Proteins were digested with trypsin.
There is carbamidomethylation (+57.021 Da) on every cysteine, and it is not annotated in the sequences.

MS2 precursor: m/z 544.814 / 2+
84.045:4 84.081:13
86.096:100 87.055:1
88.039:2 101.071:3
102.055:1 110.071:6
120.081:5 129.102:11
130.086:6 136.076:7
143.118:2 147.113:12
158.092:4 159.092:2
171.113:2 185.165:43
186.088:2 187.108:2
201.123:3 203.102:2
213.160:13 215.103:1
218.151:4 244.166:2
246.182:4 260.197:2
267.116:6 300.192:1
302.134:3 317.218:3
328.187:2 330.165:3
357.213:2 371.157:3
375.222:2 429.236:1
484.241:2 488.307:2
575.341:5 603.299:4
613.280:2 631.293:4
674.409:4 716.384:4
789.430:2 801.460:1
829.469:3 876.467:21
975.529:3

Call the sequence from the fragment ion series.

The precursor sits at m/z 544.814 with charge 2+, so the neutral mass is 1087.613 Da.

y series, read from the C-terminus, beginning at water plus a proton (19.018):
y1 147.113: +128.095 = K
y2 246.182: +99.069 = V
y3 375.222: +129.040 = E
y4 488.307: +113.085 = L/I
y5 575.341: +87.034 = S
y6 674.409: +99.068 = V
y7 789.430: +115.021 = D
y8 876.467: +87.037 = S
y9 975.529: +99.062 = V
Remainder from the last y ion to MH+: 113.09 = L/I

b ladder from the N-terminus, baseline proton = 1.007:
b2 213.160: +212.153 = a gap that may be L/I + V (this step gives no order)
b3 300.192: +87.032 = S

Match = IVSDVSLEVK, mass (calc.) = 1087.612 Da. The masses do not tell L from I, so that choice is not read from the ladders.

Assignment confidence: almost certain, 99%
Fragment matches:
y1+: 147.113
y2+: 246.182
y3+: 375.222
y4+: 488.307
y5+: 575.341
y6+: 674.409
y7+: 789.430
y8+: 876.467
y9+: 975.529
b2+: 213.160
b3+: 300.192
y1-H2O+: 129.102
y1-NH3+: 130.086
y3-H2O+: 357.213
a2+: 185.165
internal VS: 187.108
internal SL: 201.123
internal DV: 215.103
internal VSD: 302.134
internal SLE: 330.165
internal VSLE: 429.236
imm E-H2O: 84.045
imm K-NH3: 84.081
imm L/I: 86.096
imm D: 88.039
imm E: 102.055